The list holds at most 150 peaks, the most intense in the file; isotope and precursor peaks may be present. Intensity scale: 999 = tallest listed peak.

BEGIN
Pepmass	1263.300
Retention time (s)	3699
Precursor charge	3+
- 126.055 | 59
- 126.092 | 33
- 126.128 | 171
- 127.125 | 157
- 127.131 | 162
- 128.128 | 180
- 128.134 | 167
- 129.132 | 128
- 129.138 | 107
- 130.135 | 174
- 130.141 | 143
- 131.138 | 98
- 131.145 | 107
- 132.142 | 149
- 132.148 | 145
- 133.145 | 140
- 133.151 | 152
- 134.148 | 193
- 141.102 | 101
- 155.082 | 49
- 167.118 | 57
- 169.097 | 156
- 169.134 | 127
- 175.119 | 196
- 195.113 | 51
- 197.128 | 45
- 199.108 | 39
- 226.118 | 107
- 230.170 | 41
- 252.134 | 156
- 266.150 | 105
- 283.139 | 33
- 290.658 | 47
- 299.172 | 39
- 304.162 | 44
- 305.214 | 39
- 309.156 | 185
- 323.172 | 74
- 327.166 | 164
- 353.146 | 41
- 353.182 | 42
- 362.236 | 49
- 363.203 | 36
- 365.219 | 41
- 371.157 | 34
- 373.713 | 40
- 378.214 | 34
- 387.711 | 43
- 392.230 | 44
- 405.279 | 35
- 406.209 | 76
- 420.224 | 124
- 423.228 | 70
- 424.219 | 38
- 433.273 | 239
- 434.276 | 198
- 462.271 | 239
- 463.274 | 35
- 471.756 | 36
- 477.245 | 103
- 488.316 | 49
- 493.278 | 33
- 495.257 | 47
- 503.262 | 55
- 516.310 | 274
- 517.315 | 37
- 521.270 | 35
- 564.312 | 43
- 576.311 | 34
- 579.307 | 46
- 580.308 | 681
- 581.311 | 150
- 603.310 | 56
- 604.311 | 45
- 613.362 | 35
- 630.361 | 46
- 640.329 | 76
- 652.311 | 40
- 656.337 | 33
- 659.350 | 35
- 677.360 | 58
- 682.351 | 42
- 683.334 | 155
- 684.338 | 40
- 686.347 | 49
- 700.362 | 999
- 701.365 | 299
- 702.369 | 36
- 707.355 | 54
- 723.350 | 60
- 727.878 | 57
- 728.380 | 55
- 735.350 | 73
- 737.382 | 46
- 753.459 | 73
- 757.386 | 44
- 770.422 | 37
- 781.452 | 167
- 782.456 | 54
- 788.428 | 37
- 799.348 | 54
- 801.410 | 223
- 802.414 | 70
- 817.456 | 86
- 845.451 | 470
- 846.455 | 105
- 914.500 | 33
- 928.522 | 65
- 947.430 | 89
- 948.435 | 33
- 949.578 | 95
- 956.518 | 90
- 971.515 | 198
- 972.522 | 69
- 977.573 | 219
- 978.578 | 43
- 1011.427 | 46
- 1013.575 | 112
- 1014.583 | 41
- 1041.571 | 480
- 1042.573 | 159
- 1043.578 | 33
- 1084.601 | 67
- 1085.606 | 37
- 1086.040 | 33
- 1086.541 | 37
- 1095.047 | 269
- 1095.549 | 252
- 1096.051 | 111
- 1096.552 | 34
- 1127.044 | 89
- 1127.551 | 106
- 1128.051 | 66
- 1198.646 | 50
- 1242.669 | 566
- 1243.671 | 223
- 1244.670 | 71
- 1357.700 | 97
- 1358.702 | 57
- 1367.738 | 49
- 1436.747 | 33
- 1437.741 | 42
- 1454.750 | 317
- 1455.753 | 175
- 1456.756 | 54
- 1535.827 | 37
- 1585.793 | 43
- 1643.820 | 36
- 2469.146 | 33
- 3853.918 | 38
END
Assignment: (+304.21)-GAM(+15.99)PPAPVPAGTPAPPGPATM(+15.99)MPDGTLGLTPPTTER
Reliability: 95%
Mods: a TMTpro tag on the N-terminus, oxidation on M3 and oxidation on M21
Matched intensity: 83%
Bond coverage: 20 of 35
Source protein: Non-POU domain-containing octamer-binding protein (NONO, Q15233)
Residues the ladder does not order: P5-A6, P7-V8, P9-T12, P13-A14, P15-M21, G25-T26, P32-T34
Interpreted peaks:
tag reporter	126.128
tag reporter	127.125
tag reporter	127.131
tag reporter	128.128
tag reporter	128.134
tag reporter	129.132
tag reporter	129.138
tag reporter	130.135
tag reporter	130.141
tag reporter	131.138
tag reporter	131.145
tag reporter	132.142
tag reporter	132.148
tag reporter	133.145
tag reporter	133.151
tag reporter	134.148
int PA-CO	141.102
int PG	155.082
int PP-CO	167.118
int PA	169.097
int PV-CO	169.134
y1	175.119
int PP	195.113
int PV	197.128
int TP	199.108
int PAG	226.118
int PPG	252.134
int PPA	266.150
y2	304.162
intact tag	305.214
int APPG	323.172
int PAGT	327.166
b1	362.236
int PPAP	363.203
int PAPV	365.219
int PDGT	371.157
a2	405.279
int PAPPG	420.224
int PAGTP	424.219
b2	433.273
int PPAPV	462.271
int PPAPV iso1	463.274
int PAGTPA	495.257
b3-CH4SO	516.310
b3-CH4SO iso1	517.315
int PPGPAT	521.270
b3	580.308
b3 iso1	581.311
y5	603.310
y5 iso1	604.311
b4-CH4SO	613.362
b4-H2O	659.350
b4	677.360
y6-H2O	682.351
y6-NH3	683.334
y6-NH3 iso1	684.338
y6	700.362
y6 iso1	701.365
y6 iso2	702.369
y14²⁺	727.878
y14²⁺ iso1	728.380
b6-CH4SO	781.452
b6-CH4SO iso1	782.456
y7	801.410
y7 iso1	802.414
a6	817.456
b6	845.451
b6 iso1	846.455
y8	914.500
y9	971.515
y9 iso1	972.522
b8-CH4SO	977.573
b8-CH4SO iso1	978.578
a8	1013.575
a8 iso1	1014.583
b8	1041.571
b8 iso1	1042.573
b8 iso2	1043.578
y10	1084.601
y10 iso1	1085.606
y22-CH4SO²⁺	1095.047
y22-CH4SO²⁺ iso1	1095.549
y22-CH4SO²⁺ iso2	1096.051
y22-CH4SO²⁺ iso3	1096.552
y22²⁺	1127.044
y22²⁺ iso1	1127.551
y22²⁺ iso2	1128.051
y12	1242.669
y12 iso1	1243.671
y12 iso2	1244.670
y13	1357.700
y13 iso1	1358.702
b12	1367.738
y14-H2O	1436.747
y14-H2O iso1	1437.741
y14	1454.750
y14 iso1	1455.753
y14 iso2	1456.756
b14	1535.827
y15	1585.793

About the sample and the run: Derived from Homo sapiens. The sample: strain: LNCaP; material: nuclear lysate. The digest was prepared with trypsin. Instrument = Orbitrap Exploris 480; fragmentation = HCD.